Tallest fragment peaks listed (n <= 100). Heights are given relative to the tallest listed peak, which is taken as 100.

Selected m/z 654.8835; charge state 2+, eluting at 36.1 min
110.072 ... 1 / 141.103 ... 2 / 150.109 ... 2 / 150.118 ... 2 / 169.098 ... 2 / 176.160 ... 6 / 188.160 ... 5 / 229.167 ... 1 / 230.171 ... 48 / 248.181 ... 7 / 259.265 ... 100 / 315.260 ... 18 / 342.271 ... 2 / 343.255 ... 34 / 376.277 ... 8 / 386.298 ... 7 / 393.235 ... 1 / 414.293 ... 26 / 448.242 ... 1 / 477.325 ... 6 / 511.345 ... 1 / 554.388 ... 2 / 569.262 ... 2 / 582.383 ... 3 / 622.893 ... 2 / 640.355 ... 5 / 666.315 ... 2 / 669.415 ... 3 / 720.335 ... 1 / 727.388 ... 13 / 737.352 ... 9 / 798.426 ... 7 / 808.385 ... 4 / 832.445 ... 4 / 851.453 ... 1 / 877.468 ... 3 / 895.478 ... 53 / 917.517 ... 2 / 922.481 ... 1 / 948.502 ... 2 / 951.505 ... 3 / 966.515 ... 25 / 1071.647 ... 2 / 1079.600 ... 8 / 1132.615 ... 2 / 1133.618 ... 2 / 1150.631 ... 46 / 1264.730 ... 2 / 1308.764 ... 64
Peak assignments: parent at 1308.764, y6 at 895.478, cleaved tag at 230.171, b1 at 343.255, b2 at 414.293, y7 at 966.515, a1 at 315.260, y4 at 727.388, y1 at 376.277, y5 at 798.426, a2 at 386.298, y2 at 477.325, y3 at 640.355, b6 at 832.445, b4 at 582.383, b5 at 669.415, y6-H2O at 877.468, y7-H2O at 948.502, a4 at 554.388, y6++ at 448.242, b3 at 511.345
Possible identities:
* (+229.16)-LAPASM(+31.99)TK(+229.16) (confidence 0.90)
Mods: a TMT 6/10/11-plex tag on the N-terminus, dioxidation on M6 and a TMT 6/10/11-plex tag on K8
Share of listed intensity explained: 60%
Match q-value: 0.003
Protein match: D-alanyl-D-alanine carboxypeptidase DacF (dacF, P38422)
Protein's organism: Bacillus subtilis
Residues the ladder does not order: none

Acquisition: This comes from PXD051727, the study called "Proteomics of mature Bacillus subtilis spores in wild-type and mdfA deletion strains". The specimen is from Bacillus subtilis PY79. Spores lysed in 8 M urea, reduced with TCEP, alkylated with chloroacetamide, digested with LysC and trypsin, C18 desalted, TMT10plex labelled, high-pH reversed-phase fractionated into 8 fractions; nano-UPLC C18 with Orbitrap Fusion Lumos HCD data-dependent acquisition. The protein sample was treated with trypsin for digestion.